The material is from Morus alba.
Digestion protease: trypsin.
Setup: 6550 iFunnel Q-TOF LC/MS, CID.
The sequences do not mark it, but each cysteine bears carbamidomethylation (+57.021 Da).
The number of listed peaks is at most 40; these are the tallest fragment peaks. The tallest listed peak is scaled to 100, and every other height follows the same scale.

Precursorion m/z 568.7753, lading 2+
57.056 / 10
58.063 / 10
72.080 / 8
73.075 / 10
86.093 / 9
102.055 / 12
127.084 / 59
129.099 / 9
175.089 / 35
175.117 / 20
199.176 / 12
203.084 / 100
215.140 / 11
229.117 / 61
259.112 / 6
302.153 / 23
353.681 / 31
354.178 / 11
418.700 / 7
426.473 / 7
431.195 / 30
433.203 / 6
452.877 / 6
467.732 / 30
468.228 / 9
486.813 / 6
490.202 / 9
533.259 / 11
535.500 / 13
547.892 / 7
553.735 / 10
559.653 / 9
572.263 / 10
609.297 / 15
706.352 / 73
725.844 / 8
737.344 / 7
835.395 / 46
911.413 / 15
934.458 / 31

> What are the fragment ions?
y1	175.117
y5	609.297
y6	706.352
y6^2	353.681
y7	835.395
y8	934.458
y8^2	467.732
y9^2	533.259
b2	203.084
b3	302.153
b4	431.195
a2	175.089
internal VE	229.117
imm(V)	72.080
imm(E)	102.055

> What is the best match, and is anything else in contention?
AMVEPSFAER - very strong, 99%

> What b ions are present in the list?
b2, b3 and b4.

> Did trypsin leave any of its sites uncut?
There are none.

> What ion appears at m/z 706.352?
At m/z 706.352 the ion is y6, which denotes the last 6 residues (PSFAER), charge 1+.